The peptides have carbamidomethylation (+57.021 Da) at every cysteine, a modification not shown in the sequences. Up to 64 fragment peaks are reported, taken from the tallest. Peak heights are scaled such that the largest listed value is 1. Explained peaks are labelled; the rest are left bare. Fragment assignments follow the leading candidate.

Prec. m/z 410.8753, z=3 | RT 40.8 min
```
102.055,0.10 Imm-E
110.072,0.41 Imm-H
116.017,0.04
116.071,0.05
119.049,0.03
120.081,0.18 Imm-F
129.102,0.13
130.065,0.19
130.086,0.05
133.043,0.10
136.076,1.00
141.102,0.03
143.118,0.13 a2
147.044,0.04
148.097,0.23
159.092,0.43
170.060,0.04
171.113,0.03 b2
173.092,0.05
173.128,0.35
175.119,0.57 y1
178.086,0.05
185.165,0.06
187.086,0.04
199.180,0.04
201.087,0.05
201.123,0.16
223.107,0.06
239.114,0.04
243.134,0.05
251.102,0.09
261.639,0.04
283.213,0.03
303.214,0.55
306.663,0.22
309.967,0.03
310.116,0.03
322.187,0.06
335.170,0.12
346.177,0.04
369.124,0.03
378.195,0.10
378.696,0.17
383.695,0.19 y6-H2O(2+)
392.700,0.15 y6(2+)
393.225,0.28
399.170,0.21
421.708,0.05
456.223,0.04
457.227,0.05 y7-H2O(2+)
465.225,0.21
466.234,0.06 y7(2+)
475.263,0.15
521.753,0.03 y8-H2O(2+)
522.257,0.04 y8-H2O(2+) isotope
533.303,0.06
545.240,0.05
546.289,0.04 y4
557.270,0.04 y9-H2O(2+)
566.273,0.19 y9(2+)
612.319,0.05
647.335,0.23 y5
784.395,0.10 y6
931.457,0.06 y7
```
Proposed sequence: VAEFHTELER, very strong
Mods: none; Formula: C54H83N15O18; Theoretical neutral mass: 1229.6041 Da; Mass error: +0.0 ppm; Matched intensity: 31%; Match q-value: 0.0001; Order not fixed by the main ion series: E7-E9

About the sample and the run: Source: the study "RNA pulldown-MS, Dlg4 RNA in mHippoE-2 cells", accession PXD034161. Biological source: Mus musculus. The sample: strain: mHippoE-2; material: hippocampal cell line lysate; extract: RNA pulldown, streptavidin-agarose, biotin elution. Protein digestion was performed with trypsin. The mass spectrometer was Q Exactive HF.